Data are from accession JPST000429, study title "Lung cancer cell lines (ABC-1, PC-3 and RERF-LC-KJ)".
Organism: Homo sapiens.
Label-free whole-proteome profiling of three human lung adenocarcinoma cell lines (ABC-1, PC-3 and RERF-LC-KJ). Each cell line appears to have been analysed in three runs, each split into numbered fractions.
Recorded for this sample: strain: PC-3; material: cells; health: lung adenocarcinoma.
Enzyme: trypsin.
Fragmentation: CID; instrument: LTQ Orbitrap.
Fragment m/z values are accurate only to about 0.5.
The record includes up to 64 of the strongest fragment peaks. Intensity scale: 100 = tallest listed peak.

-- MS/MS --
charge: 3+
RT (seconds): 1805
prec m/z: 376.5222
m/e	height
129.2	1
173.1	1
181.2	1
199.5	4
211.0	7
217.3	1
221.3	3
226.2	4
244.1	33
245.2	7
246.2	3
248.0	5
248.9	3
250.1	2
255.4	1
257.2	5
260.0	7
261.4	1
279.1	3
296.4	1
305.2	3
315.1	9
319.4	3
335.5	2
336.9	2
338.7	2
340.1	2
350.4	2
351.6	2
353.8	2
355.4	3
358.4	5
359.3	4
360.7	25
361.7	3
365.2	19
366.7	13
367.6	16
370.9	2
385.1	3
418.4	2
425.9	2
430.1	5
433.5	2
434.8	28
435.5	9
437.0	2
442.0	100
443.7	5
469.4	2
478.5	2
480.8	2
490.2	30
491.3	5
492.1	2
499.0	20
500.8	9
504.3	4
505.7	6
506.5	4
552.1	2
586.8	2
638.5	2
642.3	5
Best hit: MINMFDKTK [0.90]
PTMs: none
Formula: C49H82N12O14S2
Precursor mass error: -5.9 ppm
Share of listed intensity explained: 37%
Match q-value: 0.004
Source protein: Peflin (PEF1, Q9UBV8)
Specificity: one end was not made by the enzyme
Peak labels: [(248.0, "y_2"), (367.6, "b_6-18^2+"), (442.0, "y_7^2+"), (490.2, "b_4"), (499.0, "y_8^2+")]